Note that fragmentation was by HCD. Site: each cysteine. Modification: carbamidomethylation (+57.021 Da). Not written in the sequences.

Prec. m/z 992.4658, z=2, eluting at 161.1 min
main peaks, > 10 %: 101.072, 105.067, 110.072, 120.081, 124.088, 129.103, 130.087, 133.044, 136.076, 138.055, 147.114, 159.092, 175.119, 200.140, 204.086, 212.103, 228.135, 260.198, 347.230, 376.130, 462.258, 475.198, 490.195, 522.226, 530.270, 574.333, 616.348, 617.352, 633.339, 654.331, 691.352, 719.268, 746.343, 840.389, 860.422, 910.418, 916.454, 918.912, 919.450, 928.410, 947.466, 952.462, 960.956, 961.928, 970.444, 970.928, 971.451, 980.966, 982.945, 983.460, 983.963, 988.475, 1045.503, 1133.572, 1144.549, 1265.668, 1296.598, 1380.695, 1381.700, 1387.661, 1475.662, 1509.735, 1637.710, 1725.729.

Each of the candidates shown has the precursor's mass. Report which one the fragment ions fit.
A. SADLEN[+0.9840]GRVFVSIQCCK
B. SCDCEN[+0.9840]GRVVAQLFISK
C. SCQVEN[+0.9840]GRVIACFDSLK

C
Matched b and y ions: 1 for A, 3 for B and 14 for C.

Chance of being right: 99%
Peak identities: 147.11 y1, 260.20 y2, 347.23 y3, 462.26 y4, 840.39 y7, 1265.67 y11, 633.34 y11^2+, 1380.70 y12, 1509.74 y13, 376.13 b3, 475.20 b4, 719.27 b6, 1144.55 b10, 1637.71 b14, 129.10 y1-H2O, 130.09 y1-NH3, 860.42 y15-NH3^2+, 910.42 b16-H2O^2+, 983.46 precursor-H2O^2+, 983.96 precursor-NH3^2+, 200.14 int(QV-CO), 228.14 int(QV), 101.07 Q immonium, 120.08 F immonium, 133.04 C(cam) immonium, 1381.70 y12 13C